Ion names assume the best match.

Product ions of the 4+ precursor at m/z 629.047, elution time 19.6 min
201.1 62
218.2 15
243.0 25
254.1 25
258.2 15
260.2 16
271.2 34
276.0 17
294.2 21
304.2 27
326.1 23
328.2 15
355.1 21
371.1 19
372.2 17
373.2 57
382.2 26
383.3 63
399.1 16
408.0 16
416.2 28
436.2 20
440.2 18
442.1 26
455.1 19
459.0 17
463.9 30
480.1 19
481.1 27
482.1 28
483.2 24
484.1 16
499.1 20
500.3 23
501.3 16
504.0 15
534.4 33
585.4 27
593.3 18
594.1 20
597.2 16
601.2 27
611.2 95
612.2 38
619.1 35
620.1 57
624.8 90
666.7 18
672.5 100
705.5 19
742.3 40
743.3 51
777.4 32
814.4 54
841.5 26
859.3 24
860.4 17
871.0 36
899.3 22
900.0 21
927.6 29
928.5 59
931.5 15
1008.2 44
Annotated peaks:
  243.0 a3
  254.1 b3-NH3
  258.2 y2-H2O
  271.2 b3
  276.0 y2
  355.1 y3-H2O
  373.2 y3
  382.2 b4-H2O
  481.1 b5-H2O
  482.1 b5-NH3
  619.1 y20 3+ or b14-H2O 2+
  624.8 p-H2O 4+
  672.5 y21 3+
  705.5 y22 3+
  743.3 y7
  814.4 y8
  841.5 b18-H2O 2+
  871.0 y18 2+
  899.3 y19 2+
  1008.2 y21 2+
Assignment: QAAEVC[+57.0215]GGGGGGRPDMAQAGGKQPEK (90%)
Monoisotopic mass: 2512.1547 Da | Intensity explained: 39% | Bond coverage: 9 of 25 | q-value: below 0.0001 | Source protein: Alanine--tRNA ligase (alaS, O34526) | Species: Bacillus subtilis | Precursor neutral mass: 2512.159 Da | Residues whose order the peaks leave open: Q1-A3, C6-G7, G9-Q18, G20-Q23, E25-K26

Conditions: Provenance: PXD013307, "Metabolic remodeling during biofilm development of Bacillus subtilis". Organism: Bacillus subtilis subsp. subtilis NCIB 3610 = ATCC 6051 = DSM 10. Experimental condition: strain: NCIB 3610; material: pellicle biofilm cells; time: 28 h. For digestion, trypsin was used. Fragmentation = HCD. Fragment masses are of low resolution, good to about 0.5 m/z.